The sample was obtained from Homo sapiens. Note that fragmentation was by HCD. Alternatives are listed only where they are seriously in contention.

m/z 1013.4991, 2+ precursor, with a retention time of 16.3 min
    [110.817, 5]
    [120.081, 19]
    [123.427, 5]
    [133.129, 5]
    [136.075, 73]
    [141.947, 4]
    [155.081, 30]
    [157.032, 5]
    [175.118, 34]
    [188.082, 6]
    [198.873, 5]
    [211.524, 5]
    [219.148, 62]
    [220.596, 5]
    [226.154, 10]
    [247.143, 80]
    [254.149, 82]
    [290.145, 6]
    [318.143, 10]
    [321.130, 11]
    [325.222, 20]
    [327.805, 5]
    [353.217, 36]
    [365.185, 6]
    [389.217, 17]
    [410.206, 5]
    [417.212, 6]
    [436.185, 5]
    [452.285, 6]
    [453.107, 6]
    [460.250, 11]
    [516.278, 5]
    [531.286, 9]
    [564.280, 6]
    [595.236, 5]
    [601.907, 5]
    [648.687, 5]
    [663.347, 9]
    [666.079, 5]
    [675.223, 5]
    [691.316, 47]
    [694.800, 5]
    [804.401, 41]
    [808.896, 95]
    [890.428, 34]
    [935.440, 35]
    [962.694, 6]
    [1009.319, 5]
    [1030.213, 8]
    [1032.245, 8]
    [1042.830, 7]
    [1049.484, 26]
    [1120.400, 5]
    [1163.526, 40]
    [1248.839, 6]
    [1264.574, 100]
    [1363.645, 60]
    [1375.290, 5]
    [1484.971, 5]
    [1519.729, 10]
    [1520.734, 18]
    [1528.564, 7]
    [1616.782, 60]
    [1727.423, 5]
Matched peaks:
175.118	y1
290.145	y2
460.250	y4
531.286	y5
691.316	y6
804.401	y7
935.440	y8
1049.484	y9
1163.526	y10
1264.574	y11
1363.645	y12
1519.729	y14
1616.782	y15
808.896	y15^2+
890.428	y16^2+
247.143	b2
410.206	b3
564.280	b5
663.347	b6
219.148	a2
155.081	internal-PG
254.149	internal-PGV
318.143	internal-YPG
353.217	internal-PGVV
417.212	internal-YPGV
120.081	immonium F
136.075	immonium Y
1520.734	y14 isotope
Candidate peptides:
- VFYPGVVTNNMIC(+57.02)AGLDR (confident, 99%)
Formula: C89H140N24O26S2
Theoretical neutral mass: 2024.9812 Da
Explained intensity: 82%
Precursor neutral mass: 2024.984 Da
Residues whose order the peaks leave open: V1-F2, G15-L16